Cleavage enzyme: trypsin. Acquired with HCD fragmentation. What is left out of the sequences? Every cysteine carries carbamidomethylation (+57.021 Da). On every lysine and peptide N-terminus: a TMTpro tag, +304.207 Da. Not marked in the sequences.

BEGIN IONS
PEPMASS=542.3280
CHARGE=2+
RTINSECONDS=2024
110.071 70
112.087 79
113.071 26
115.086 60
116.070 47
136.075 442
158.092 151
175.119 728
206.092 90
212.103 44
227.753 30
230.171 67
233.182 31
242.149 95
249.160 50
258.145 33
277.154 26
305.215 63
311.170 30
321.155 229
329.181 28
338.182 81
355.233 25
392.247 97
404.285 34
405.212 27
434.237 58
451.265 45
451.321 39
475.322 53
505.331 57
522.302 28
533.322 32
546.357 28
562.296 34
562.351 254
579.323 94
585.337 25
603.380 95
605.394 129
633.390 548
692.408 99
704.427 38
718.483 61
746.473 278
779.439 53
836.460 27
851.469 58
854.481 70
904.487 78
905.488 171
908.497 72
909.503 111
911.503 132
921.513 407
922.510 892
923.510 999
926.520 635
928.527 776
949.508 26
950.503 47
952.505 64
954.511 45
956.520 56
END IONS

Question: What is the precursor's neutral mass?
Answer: 1082.641 Da, which is the difference m/z − 1.00728 multiplied by 2.

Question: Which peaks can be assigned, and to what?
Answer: {"175.12": "y1", "338.18": "y2", "451.27": "y3", "522.30": "y4", "579.32": "y5", "692.41": "y6", "392.25": "b1", "505.33": "b2", "562.35": "b3", "633.39": "b4", "746.47": "b5", "158.09": "y1-NH3", "321.16": "y2-NH3", "434.24": "y3-NH3", "562.30": "y5-NH3", "605.39": "a4", "533.32": "precursor-H2O 2+", "242.15": "int LGA", "355.23": "int LGAL", "405.21": "int GALY", "112.09": "R-NH3 immonium", "136.08": "Y immonium", "305.22": "cleaved tag"}

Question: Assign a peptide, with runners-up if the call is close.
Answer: {"SLGALYR": 0.99}

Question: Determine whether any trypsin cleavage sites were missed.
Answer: Count: 0.

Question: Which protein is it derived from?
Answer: Kinesin light chain 2 (KLC2, Q9H0B6), residues 454 to 460.

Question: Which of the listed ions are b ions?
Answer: b1, b2, b3, b4 and b5.

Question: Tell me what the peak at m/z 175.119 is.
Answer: The ion y1 gives the peak at m/z 175.119; it corresponds to the last residue (R), charge 1+.